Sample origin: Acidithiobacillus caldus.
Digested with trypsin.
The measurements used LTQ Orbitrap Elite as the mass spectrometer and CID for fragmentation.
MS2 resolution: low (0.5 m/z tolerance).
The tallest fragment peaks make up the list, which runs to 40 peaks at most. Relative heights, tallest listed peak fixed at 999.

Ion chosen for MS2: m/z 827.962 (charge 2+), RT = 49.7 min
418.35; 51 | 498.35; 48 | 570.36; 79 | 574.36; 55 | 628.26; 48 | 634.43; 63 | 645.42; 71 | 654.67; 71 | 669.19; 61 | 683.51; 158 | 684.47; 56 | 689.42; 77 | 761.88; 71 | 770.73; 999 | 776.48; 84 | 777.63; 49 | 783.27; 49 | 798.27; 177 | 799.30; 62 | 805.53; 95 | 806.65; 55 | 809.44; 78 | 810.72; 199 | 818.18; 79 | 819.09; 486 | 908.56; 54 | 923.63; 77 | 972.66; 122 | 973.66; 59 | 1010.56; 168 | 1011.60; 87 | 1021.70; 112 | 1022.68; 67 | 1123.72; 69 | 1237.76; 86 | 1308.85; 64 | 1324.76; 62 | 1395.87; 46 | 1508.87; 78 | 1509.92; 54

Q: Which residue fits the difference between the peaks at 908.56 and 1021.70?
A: The match is leucine or isoleucine (L/I): gap 113.14, residue mass 113.08.

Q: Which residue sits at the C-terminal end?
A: That is lysine (K).

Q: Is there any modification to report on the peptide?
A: Negative.

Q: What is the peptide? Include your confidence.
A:
1. DGAIGRIPGAISEASLK (firm, 99%)

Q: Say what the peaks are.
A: 418.35 is y4 | 634.43 is y6 | 972.66 is y10 | 770.73 is y16++ | 570.36 is b6 | 683.51 is b7 | 908.56 is b10 | 1021.70 is b11 | 1237.76 is b13 | 1308.85 is b14 | 1395.87 is b15 | 1508.87 is b16 | 819.09 is prec-H2O++ | 684.47 is b7 M+1 | 973.66 is y10 M+1 | 1022.68 is b11 M+1 | 1509.92 is b16 M+1

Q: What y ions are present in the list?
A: y4, y6, y10 and y16.

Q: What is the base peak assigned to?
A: m/z 770.73 = y16++; the last 16 residues (GAIGRIPGAISEASLK), charge 2+.